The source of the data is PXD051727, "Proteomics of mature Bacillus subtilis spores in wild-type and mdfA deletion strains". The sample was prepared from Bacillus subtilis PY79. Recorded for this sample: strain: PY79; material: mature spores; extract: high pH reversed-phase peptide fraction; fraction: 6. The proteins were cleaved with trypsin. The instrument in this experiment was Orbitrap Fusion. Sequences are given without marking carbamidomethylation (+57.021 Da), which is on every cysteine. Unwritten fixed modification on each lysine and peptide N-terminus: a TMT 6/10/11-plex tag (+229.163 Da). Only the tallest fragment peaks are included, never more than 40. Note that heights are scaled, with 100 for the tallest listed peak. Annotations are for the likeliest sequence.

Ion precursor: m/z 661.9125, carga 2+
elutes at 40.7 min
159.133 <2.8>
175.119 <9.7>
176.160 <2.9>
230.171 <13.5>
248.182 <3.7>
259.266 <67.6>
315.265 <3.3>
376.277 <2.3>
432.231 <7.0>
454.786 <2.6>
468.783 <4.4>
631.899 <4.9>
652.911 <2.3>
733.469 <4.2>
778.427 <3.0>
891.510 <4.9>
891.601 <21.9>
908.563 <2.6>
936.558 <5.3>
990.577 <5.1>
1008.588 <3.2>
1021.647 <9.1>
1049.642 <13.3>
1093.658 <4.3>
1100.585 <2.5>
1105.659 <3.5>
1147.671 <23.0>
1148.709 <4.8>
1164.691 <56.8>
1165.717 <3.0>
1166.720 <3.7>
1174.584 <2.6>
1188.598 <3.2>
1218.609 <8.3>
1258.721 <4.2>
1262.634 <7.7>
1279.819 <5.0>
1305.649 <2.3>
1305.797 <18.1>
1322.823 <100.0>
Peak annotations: y1 175.119, whole tag 230.171, b2 432.231, b4(2+) 468.783, p-18(2+) 652.911, y5 891.601, a4 908.563, b4 936.558, a5 1021.647, b5 1049.642, b6 1148.709, p 1322.823
Shortlist:
  SDKFIVR	98%
Molecular formula: C55[13C]8H105N13[15N]2O15
Monoisotopic mass: 1321.8124 Da
Precursor error: -1.4 ppm
Bond coverage: 4 of 6
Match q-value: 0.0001
Protein: Large ribosomal subunit protein uL2 (rplB, P42919)
Protein positions: 266-272
Protein's organism: Bacillus subtilis